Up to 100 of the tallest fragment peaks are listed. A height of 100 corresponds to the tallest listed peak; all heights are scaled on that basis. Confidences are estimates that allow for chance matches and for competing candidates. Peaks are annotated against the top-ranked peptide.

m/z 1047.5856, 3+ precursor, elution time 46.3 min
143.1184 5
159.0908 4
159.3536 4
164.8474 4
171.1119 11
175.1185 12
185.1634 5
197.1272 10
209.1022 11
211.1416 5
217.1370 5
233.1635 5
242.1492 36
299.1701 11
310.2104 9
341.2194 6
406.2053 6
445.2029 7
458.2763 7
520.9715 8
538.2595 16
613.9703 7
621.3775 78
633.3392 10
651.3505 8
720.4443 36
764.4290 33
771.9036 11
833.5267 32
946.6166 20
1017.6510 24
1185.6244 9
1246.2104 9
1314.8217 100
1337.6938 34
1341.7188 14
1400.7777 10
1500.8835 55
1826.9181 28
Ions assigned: 175.1185 -> y1 +R, 621.3775 -> y5, 720.4443 -> y6 +V, 833.5267 -> y7 +L, 946.6166 -> y8 +L, 1017.6510 -> y9 +A, 1314.8217 -> y12 +PSL, 1500.8835 -> y14 +DA, 209.1022 -> b2 +HA, 538.2595 -> b5 +LDT, 651.3505 -> b6 +L, 764.4290 -> b7 +L, 1826.9181 -> b17, 633.3392 -> b6-H2O, 197.1272 -> internal-VP, 211.1416 -> internal-PI, 242.1492 -> internal-LQ, 310.2104 -> internal-LVP
Candidate sequences: {"HALDTLLQTTFVNSVDAPSLALLVPIVHR": 0.90}
Modified residues: none; Formula: C143H234N38O41; Precursor mass error: -1.4 ppm; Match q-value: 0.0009; Precursor neutral mass: 3139.735 Da

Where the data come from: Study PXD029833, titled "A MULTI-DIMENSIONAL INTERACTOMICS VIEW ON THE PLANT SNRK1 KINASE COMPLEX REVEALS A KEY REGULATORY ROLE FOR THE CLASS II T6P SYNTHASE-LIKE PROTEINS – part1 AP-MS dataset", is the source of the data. The specimen is from Arabidopsis thaliana. The sample was digested using trypsin.